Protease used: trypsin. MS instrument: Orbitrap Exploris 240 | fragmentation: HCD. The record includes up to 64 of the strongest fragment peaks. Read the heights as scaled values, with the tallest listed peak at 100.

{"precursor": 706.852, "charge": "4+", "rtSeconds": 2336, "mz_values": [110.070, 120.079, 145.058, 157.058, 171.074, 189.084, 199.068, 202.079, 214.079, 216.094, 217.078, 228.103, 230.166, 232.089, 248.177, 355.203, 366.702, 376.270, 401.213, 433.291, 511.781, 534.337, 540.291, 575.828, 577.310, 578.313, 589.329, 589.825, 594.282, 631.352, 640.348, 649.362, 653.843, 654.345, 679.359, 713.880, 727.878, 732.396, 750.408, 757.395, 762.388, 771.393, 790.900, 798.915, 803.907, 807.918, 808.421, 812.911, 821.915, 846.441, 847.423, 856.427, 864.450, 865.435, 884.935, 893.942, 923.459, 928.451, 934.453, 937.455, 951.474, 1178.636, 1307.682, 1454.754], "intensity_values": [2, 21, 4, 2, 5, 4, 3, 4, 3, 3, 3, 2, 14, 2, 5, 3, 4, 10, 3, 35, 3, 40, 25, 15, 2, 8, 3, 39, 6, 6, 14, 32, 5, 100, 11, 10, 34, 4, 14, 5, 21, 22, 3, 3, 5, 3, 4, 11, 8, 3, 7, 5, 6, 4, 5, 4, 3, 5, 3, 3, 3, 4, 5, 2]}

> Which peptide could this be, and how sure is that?
(tmt)-TK(tmt)SC(cam)SGVEFSTSGSSNTDTGK(tmt)
Posterior probability: 98%

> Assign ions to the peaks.
376.270 (y(1)), 433.291 (y(2)), 534.337 (y(3)), 649.362 (y(4)), 750.408 (y(5)), 864.450 (y(6)), 951.474 (y(7)), 511.781 (b(5)++), 540.291 (b(6)++), 1178.636 (b(7)), 589.825 (b(7)++), 1307.682 (b(8)), 654.345 (b(8)++), 1454.754 (b(9)), 727.878 (b(9)++), 771.393 (b(10)++), 821.915 (b(11)++), 865.435 (b(12)++), 893.942 (b(13)++), 937.455 (b(14)++), 631.352 (y(4)-H2O), 732.396 (y(5)-H2O), 366.702 (y(5)-H2O++), 846.441 (y(6)-H2O), 847.423 (y(6)-NH3), 934.453 (y(7)-NH3), 762.388 (b(10)-H2O++), 812.911 (b(11)-H2O++), 856.427 (b(12)-H2O++), 884.935 (b(13)-H2O++), 928.451 (b(14)-H2O++), 145.058 (int. SG), 171.074 (int. ST-H2O), 189.084 (int. ST), 199.068 (int. TD-H2O), 202.079 (int. SN), 214.079 (int. SGS-H2O), 216.094 (int. NT), 217.078 (int. TD), 232.089 (int. SGS), 120.079 (imm F), 230.166 (intact tag)

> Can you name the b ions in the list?
b5, b6, b7, b8, b9, b10, b11, b12, b13 and b14.

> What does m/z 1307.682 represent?
The peak at m/z 1307.682 is b(8): the first 8 residues (TKSCSGVE), charge 1+.